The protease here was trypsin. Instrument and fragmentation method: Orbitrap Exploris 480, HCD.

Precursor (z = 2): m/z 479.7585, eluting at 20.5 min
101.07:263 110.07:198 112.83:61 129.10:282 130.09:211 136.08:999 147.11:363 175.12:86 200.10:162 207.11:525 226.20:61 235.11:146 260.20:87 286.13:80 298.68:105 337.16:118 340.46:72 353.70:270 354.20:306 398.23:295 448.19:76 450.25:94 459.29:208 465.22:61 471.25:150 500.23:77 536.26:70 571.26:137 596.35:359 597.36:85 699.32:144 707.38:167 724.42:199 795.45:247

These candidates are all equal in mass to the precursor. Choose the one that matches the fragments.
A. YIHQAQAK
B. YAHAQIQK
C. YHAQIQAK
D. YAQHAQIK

D; YAQHAQIK. For the b and y ions, the match counts are 3 for A, 7 for B, 5 for C and 13 for D.

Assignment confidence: confident, 99%
Identified fragments:
* 136.08 = Imm-Y
* 207.11 = a2
* 147.11 = y1
* 596.35 = y5
* 354.20 = y6-NH3 2+
* 398.23 = y7 2+
* 129.10 = y1-H2O
* 101.07 = Imm-Q
* 795.45 = y7
* 130.09 = y1-NH3
* 459.29 = y4
* 724.42 = y6
* 110.07 = Imm-H
* 707.38 = y6-NH3
* 200.10 = internal-AQ
* 471.25 = precursor-NH3 2+
* 235.11 = b2
* 699.32 = b6
* 571.26 = b5
* 337.16 = internal-AQH
* 298.68 = y5 2+
* 450.25 = internal-HAQI
* 260.20 = y2
* 286.13 = b5 2+
* 500.23 = b4
* 465.22 = internal-QHAQ